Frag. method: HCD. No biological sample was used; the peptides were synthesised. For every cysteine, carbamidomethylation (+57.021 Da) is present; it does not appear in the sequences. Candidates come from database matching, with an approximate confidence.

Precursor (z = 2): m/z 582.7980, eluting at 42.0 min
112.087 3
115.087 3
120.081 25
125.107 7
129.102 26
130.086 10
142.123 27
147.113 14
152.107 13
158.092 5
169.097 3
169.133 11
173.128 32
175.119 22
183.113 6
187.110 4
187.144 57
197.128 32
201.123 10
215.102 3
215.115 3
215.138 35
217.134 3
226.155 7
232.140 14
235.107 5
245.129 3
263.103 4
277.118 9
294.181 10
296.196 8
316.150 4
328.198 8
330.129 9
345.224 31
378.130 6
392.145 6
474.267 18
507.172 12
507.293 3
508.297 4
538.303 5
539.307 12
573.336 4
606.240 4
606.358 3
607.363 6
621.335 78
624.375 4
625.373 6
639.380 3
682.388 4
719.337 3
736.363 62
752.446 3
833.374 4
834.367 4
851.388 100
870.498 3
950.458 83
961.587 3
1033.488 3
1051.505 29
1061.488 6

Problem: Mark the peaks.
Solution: 112.09: imm R-NH3; 120.08: imm F; 158.09: y1-NH3; 173.13: int(TV-CO); 175.12: y1; 183.11: int(TV-H2O); 187.11: int(VD-CO); 187.14: a2; 197.13: b2-H2O; 201.12: int(TV); 215.10: int(VD); 215.12: y2-NH3; 215.14: b2; 232.14: y2; 235.11: int(DF-CO); 263.10: int(DF); 277.12: int(FE); 296.20: b3-H2O; 316.15: int(TVD); 328.20: y3-NH3; 330.13: int(VDD); 345.22: y3; 378.13: int(DDF); 392.15: int(DFE); 474.27: y4; 507.17: int(DDFE); 621.34: y5; 719.34: y6-NH3; 736.36: y6; 833.37: y7-H2O; 834.37: y7-NH3; 851.39: y7; 950.46: y8; 1033.49: y9-H2O; 1051.51: y9

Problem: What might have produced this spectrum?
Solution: LTVDDFEIGR
Est. probability: 0.99
Alternatives: nothing close

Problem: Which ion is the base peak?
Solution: Peak at m/z 851.388, assigned y7: the last 7 residues (DDFEIGR), charge 1+.